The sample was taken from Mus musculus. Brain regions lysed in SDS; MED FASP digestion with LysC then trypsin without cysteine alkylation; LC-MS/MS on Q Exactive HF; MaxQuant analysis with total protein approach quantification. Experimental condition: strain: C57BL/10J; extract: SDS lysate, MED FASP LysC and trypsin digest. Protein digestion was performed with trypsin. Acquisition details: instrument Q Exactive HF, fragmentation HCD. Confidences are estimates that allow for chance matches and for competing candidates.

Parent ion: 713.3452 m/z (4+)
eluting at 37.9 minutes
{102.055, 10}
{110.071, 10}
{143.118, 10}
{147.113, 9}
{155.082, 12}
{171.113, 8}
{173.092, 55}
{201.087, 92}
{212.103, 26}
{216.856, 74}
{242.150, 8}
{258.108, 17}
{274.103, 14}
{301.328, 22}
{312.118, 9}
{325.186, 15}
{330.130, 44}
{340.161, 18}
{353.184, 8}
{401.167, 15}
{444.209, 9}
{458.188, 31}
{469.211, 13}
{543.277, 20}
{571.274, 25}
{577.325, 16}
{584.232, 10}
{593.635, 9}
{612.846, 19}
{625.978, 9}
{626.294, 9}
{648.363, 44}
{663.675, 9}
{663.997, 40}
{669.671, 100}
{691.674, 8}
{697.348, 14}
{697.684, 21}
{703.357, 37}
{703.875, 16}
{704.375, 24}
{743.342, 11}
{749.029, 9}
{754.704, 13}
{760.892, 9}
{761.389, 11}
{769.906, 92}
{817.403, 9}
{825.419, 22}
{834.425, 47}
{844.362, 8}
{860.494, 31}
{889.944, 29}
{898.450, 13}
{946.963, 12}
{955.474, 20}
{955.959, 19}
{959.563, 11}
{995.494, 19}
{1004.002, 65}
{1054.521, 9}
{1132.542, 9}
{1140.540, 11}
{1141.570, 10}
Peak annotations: 147.113 [y1 +K], 860.494 [y8], 959.563 [y9 +V], 577.325 [y11^2+ +GH], 612.846 [y12^2+ +A], 648.363 [y13^2+ +A], 769.906 [y15^2+ +DQ], 834.425 [y16^2+ +E], 898.450 [y17^2+ +Q], 955.474 [y18^2+ +N], 1004.002 [y19^2+ +P], 669.671 [y19^3+], 1054.521 [y20^2+ +T], 703.357 [y20^3+], 1140.540 [y22^2+ +GD], 817.403 [y24^3+ +GI], 201.087 [b2 +AE], 330.130 [b3 +E], 401.167 [b4 +A], 458.188 [b5 +G], 571.274 [b6 +I], 844.362 [b9 +GDT], 703.875 [y14-NH3^2+], 760.892 [y15-H2O^2+], 761.389 [y15-NH3^2+], 825.419 [y16-H2O^2+], 889.944 [y17-NH3^2+], 946.963 [y18-NH3^2+], 995.494 [y19-NH3^2+], 312.118 [b3-H2O], 173.092 [a2], 543.277 [a6], 143.118 [GI-CO internal], 171.113 [GI internal], 212.103 [PN internal], 242.150 [AGI internal], 258.108 [QE internal], 274.103 [GDT internal], 340.161 [PNQ internal], 584.232 [PNQED internal], 102.055 [immonium E], 110.071 [immonium H], 704.375 [y14-NH3^2+ M+1]
What it could be:
1. AEEAGIGDTPNQEDQAAGHVTQARVASK | 0.99
Mods: none | Elemental formula: C116H188N38O46 | Calculated mass: 2849.3540 Da | Explained intensity: 76% | Bonds covered: 17 of 27 | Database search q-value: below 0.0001 | Precursor neutral mass: 2849.352 Da